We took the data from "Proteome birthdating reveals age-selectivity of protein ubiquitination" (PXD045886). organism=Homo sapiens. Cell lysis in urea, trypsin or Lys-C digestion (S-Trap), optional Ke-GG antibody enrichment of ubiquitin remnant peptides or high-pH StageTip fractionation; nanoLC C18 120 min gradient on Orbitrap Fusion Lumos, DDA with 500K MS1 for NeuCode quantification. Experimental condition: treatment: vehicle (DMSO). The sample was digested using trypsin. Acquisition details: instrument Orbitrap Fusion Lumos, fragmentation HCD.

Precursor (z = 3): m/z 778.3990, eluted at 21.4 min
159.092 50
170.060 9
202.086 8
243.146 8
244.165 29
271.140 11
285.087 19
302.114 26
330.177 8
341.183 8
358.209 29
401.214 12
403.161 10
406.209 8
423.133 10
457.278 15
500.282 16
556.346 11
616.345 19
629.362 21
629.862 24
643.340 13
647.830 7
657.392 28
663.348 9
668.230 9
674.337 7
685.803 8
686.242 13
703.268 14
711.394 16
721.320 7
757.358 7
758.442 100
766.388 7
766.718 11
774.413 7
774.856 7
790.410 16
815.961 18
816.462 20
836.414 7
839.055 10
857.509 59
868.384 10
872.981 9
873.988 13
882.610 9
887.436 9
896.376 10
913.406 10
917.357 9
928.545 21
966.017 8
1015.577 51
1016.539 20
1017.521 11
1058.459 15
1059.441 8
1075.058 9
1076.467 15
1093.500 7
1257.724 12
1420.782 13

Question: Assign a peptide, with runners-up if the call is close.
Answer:
  WDTGENPIYK(gg)SAVTTVVNPK	99%

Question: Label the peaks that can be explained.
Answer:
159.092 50 immonium W
170.060 9 ?
202.086 8 ?
243.146 8 ?
244.165 29 y2
271.140 11 ?
285.087 19 ?
302.114 26 b2
330.177 8 int K(gg)S
341.183 8 y3-NH3
358.209 29 y3
401.214 12 int K(gg)SA
403.161 10 b3
406.209 8 int YK(gg)
423.133 10 ?
457.278 15 y4
500.282 16 int K(gg)SAV
556.346 11 y5
616.345 19 int PIYK(gg)
629.362 21 y11++
629.862 24 y11++ isotope
643.340 13 ?
647.830 7 ?
657.392 28 y6
663.348 9 ?
668.230 9 ?
674.337 7 ?
685.803 8 ?
686.242 13 b6-NH3
703.268 14 b6
711.394 16 ?
721.320 7 ?
757.358 7 ?
758.442 100 y7
766.388 7 ?
766.718 11 ?
774.413 7 int PIYK(gg)SA
774.856 7 ?
790.410 16 ?
815.961 18 y14++
816.462 20 y14++ isotope
836.414 7 ?
839.055 10 ?
857.509 59 y8
868.384 10 ?
872.981 9 y15++
873.988 13 ?
882.610 9 ?
887.436 9 ?
896.376 10 b8-NH3
913.406 10 b8
917.357 9 ?
928.545 21 y9
966.017 8 y17++
1015.577 51 y10
1016.539 20 y18++
1017.521 11 ?
1058.459 15 b9-H2O
1059.441 8 b9-NH3
1075.058 9 ?
1076.467 15 b9
1093.500 7 ?
1257.724 12 y11
1420.782 13 y12

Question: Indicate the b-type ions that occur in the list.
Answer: b2, b3, b6, b8 and b9.

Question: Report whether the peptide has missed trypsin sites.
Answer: It has none.

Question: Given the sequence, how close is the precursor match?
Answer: The calculated m/z comes out at 778.3973, for an error of +2.2 ppm.

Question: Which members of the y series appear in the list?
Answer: y2, y3, y4, y5, y6, y7, y8, y9, y10, y11, y12, y14, y15, y17 and y18.